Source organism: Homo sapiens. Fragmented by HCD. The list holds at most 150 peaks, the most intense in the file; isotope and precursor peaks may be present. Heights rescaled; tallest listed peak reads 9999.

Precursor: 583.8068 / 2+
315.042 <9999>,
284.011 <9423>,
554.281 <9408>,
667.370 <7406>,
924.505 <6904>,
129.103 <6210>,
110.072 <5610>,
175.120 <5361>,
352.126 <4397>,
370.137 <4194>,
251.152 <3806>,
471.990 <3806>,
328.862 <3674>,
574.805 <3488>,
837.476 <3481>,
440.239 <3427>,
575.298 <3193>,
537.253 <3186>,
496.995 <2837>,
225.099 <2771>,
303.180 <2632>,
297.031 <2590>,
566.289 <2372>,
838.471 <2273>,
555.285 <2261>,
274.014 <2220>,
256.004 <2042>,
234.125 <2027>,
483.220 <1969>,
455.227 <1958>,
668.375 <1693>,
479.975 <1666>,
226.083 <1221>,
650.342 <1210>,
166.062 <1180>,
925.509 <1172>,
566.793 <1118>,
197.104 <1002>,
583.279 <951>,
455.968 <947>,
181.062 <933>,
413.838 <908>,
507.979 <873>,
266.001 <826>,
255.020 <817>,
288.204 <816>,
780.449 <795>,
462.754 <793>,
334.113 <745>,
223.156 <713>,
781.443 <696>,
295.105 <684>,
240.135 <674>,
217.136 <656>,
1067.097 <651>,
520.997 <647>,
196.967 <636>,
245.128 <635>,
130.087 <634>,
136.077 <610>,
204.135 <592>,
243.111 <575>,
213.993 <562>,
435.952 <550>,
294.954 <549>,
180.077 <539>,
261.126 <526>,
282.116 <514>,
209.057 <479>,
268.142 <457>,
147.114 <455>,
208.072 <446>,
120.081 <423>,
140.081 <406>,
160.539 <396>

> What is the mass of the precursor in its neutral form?
A neutral mass of 1165.599 Da follows from (m/z − 1.00728) × 2.

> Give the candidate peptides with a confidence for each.
#1 QNSGLINHQR [confident, 99%]

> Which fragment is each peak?
110.072  H immonium
175.120  y1
225.099  b2-H2O
226.083  b2-NH3
243.111  b2
303.180  y2
370.137  b4-NH3
440.239  y3
462.754  y8++
483.220  b5-NH3
537.253  y4-NH3
554.281  y4
555.285  y4 isotope
574.805  precursor-H2O++
575.298  precursor-NH3++
650.342  y5-NH3
667.370  y5
668.375  y5 isotope
780.449  y6
837.476  y7
924.505  y8
925.509  y8 isotope

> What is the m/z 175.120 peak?
The signal at m/z 175.120 is annotated y1: the last residue (R), charge 1+.